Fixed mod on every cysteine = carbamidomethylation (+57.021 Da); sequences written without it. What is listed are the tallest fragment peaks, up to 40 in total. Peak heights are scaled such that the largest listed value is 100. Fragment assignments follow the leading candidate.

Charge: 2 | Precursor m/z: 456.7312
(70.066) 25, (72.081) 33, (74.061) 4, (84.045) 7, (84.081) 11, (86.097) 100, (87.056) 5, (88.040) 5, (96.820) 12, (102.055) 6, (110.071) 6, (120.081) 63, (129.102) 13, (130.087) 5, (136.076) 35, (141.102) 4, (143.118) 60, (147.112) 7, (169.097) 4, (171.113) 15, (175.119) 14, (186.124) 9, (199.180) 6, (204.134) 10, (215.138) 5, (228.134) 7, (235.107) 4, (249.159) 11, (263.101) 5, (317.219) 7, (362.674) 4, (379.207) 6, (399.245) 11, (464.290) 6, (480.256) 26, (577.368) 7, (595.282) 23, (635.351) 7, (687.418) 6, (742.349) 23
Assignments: y1 (175.119), y3 (379.207), y4 (480.256), y5 (595.282), y6 (742.349), b2 (171.113), y6-H2O++ (362.674), a2 (143.118), int(FD-CO) (235.107), int(FD) (263.101), immonium T (74.061), immonium L/I (86.097), immonium D (88.040), immonium F (120.081)
Candidate: GLFDTGFR
Confidence in the match: 99%
Competing matches: none close
Mods: none
Monoisotopic mass: 911.4501 Da
Matched intensity: 57%

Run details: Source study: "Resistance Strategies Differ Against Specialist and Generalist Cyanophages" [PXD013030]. Sample details: organism: Synechococcus; treatment: cyanophage infection. Digestion protease: trypsin. Mass spectrometer Q Exactive, fragmentation HCD.